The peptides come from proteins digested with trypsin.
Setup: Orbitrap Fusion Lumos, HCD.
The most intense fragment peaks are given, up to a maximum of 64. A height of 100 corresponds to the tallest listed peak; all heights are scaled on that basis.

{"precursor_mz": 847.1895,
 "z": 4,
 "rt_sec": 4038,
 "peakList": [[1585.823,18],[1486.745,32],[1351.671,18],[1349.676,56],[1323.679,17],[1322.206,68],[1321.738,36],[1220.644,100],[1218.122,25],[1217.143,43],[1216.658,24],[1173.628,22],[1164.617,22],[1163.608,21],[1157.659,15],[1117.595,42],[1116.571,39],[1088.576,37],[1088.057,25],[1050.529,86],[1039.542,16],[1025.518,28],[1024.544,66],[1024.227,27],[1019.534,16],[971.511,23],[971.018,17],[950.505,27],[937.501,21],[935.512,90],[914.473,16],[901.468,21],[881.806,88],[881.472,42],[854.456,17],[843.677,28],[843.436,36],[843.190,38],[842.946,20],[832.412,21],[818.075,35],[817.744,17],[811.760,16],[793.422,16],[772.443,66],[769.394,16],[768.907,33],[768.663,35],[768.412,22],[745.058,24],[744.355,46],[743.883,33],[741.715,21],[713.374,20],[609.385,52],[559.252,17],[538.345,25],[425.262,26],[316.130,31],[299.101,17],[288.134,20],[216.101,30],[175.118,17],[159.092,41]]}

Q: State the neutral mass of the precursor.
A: 3384.729 Da, calculated as (m/z − 1.00728) × 4.

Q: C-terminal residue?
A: The residue is arginine (R).

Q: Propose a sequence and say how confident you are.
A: WEKDGQPLSLGPHIEIVHEGLDYYALHIR
Match probability: 0.99

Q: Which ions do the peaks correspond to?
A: Imm-W = 159.092 | y1 = 175.118 | a2 = 288.134 | b2 = 316.130 | y3 = 425.262 | y4 = 538.345 | b4 = 559.252 | y5 = 609.385 | b20^3 = 741.715 | y12^2 = 743.883 | y27^4 = 768.412 | y27^4 M+1 = 768.663 | y27^4 M+2 = 768.907 | y6 = 772.443 | y13^2 = 793.422 | b22^3 = 817.744 | b22^3 M+1 = 818.075 | precursor-17^4 = 842.946 | precursor-17^4 M+1 = 843.190 | precursor-17^4 M+2 = 843.436 | y23^3 = 881.472 | y23^3 M+1 = 881.806 | y15^2 = 914.473 | y7 = 935.512 | b17^2 = 950.505 | y16^2 = 971.018 | y27^3 = 1024.227 | y17^2 = 1039.542 | y8 = 1050.529 | y18^2 = 1088.057 | y19^2 = 1116.571 | y9 = 1163.608 | y20-17^2 = 1164.617 | y21^2 = 1216.658 | y10 = 1220.644 | y11 = 1349.676 | y12 = 1486.745 | y13 = 1585.823